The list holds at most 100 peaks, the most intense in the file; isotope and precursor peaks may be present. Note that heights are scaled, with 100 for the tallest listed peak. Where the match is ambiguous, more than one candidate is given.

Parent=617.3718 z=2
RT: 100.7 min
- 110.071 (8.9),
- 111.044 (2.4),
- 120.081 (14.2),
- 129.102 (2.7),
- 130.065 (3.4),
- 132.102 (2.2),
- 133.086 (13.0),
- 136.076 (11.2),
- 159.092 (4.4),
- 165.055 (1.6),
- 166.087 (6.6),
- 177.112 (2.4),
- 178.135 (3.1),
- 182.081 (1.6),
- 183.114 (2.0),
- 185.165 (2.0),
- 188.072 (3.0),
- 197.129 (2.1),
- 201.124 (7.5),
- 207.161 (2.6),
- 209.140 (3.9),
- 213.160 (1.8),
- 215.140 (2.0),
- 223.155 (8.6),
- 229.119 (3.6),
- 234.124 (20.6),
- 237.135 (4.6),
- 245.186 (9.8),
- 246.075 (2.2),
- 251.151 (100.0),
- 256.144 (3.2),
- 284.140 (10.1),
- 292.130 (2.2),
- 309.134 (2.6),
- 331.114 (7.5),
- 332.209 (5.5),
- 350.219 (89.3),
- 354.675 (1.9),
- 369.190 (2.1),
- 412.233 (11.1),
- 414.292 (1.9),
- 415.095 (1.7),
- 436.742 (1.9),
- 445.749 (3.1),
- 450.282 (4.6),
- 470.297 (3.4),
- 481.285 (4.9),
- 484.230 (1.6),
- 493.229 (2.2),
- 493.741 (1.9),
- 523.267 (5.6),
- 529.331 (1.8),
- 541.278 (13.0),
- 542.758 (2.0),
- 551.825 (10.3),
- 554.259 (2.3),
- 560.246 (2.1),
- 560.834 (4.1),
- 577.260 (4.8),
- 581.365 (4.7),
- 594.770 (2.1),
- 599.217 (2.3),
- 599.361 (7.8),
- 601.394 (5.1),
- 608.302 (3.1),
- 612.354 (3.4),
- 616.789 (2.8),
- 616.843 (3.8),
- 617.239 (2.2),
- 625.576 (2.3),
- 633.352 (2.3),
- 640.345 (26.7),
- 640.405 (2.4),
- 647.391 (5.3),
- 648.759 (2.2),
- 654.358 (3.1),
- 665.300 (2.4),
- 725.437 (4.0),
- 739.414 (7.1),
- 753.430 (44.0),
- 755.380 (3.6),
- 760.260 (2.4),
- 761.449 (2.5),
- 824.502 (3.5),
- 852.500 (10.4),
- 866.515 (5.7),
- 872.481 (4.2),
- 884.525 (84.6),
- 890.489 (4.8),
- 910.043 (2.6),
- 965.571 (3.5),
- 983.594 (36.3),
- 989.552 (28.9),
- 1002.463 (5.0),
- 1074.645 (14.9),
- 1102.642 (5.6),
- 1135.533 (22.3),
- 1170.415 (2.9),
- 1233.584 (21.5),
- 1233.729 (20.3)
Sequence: LHVPWKEVLL
Estimated confidence: near certain
Other candidates: none
Modified residues: none | Error: +0.7 ppm | Explained intensity: 68% | Backbone bonds with an ion: 8 of 9 | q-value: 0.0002 | From protein: Cell adhesion molecule CEACAM6 (CEACAM6, P40199) | Organism: Homo sapiens
Ion assignments: 132.102 y(1) +L, 245.186 y(2) +L, 601.394 y(5) +KEV, 884.525 y(7) +PW, 983.594 y(8) +V, 560.834 y(9)²⁺ +H, 251.151 b(2) +LH, 350.219 b(3) +V, 633.352 b(5) +PW, 761.449 b(6) +K, 890.489 b(7) +E, 445.749 b(7)²⁺, 989.552 b(8) +V, 1102.642 b(9) +L, 551.825 b(9)²⁺, 866.515 y(7)-H2O, 332.209 b(3)-H2O, 872.481 b(7)-H2O, 436.742 b(7)-H2O²⁺, 223.155 a(2), 1074.645 a(9), 1233.729 p, 185.165 internal-VL-CO, 197.129 internal-VP, 201.124 internal-EV-CO, 209.140 internal-HV-CO, 213.160 internal-VL, 229.119 internal-EV, 237.135 internal-HV, 256.144 internal-PW-CO, 284.140 internal-PW, 412.233 internal-PWK, 470.297 internal-KEVL, 541.278 internal-PWKE, 640.345 internal-PWKEV, 753.430 internal-PWKEVL, 110.071 imm. H, 159.092 imm. W

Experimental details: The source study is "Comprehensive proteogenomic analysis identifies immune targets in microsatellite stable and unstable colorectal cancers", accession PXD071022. This one is from Homo sapiens. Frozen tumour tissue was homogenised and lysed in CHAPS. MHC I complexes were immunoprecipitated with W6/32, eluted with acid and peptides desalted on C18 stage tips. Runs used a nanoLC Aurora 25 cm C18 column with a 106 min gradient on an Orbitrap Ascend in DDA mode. The workflow contained no protease digestion step. The instrument used was Orbitrap Ascend.